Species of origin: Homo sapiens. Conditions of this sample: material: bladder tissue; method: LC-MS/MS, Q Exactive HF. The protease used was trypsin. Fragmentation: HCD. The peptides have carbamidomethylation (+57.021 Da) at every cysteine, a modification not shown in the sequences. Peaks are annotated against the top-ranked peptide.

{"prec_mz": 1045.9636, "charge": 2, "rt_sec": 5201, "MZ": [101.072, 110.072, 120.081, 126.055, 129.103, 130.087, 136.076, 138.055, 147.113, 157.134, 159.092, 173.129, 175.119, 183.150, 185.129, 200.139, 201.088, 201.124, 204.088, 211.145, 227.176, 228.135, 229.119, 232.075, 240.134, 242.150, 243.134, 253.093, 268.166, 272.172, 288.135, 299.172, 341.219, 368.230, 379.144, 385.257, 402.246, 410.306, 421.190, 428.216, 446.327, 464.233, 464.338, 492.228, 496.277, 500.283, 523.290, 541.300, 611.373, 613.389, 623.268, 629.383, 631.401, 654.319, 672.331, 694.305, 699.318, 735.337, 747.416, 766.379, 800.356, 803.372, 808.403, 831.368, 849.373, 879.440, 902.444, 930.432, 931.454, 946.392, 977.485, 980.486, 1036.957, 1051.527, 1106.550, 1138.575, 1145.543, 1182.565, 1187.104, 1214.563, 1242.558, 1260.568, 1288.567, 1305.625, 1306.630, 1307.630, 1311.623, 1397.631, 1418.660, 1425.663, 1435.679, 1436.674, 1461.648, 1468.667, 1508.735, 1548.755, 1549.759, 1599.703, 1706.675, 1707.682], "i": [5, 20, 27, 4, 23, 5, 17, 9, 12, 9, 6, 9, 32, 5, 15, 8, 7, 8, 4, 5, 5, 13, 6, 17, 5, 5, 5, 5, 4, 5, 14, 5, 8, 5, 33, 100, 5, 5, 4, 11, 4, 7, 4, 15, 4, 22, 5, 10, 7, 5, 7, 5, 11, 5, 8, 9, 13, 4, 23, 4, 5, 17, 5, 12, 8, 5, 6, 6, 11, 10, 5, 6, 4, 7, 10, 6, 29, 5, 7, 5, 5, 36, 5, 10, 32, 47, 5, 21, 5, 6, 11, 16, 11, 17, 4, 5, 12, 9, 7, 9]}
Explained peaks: {"y1": 175.119, "y3": 385.257, "y4": 500.283, "y6": 672.331, "y7": 803.372, "y8": 902.444, "y10": 1145.543, "y11": 1260.568, "y12": 1397.631, "y12^2+": 699.318, "y13": 1468.667, "y14": 1599.703, "y14^2+": 800.356, "y16^2+": 930.432, "b2": 232.075, "b3": 379.144, "b4": 492.228, "b5": 623.268, "b6": 694.305, "b7": 831.368, "b8": 946.392, "b11": 1288.567, "b15": 1706.675, "y3-17": 368.230, "y6-18": 654.319, "y11-18": 1242.558, "a4": 464.233, "prec-18^2+": 1036.957, "int. PL-28": 183.150, "int. PL": 211.145, "int. HN[+0.9840]": 253.093, "int. CFL": 421.190, "immonium H": 110.072, "immonium F": 120.081, "immonium W": 159.092, "b15 iso1": 1707.682}
Possible peptides:
- ACFLMAHN[+0.9840]GWVMGDDPLR [very strong]
Elemental formula: C91H135N25O26S3; Calculated monoisotopic mass: 2089.9172 Da; Precursor error: -2.2 ppm; Share of listed intensity explained: 49%; Bonds covered: 13 of 17; Order taken from the database: A1-C2, G9-W10, G13-D14, P16-L17